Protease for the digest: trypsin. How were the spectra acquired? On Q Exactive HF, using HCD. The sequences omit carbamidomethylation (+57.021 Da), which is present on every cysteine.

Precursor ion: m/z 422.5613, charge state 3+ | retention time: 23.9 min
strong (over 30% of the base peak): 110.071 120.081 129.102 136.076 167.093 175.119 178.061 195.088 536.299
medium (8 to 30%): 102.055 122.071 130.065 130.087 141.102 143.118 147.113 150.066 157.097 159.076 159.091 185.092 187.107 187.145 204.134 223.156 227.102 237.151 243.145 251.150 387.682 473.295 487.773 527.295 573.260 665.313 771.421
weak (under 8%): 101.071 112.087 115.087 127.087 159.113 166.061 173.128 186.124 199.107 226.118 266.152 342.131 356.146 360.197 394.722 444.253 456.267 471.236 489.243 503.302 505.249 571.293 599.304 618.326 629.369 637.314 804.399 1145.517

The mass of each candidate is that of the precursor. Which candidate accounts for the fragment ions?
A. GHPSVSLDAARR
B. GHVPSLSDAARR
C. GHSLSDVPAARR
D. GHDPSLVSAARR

GHPSVSLDAARR (A).

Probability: 99%
What each peak is:
175.119: y(1)
473.295: y(4)
237.151: y(4)^2
394.722: y(7)^2
444.253: y(8)^2
487.773: y(9)^2
536.299: y(10)^2
195.088: b(2)
456.267: y(4)-NH3
571.293: y(5)-NH3
527.295: y(10)-H2O^2
167.093: a(2)
599.304: int. PSVSLD
110.071: imm(H)
112.087: imm(R-NH3)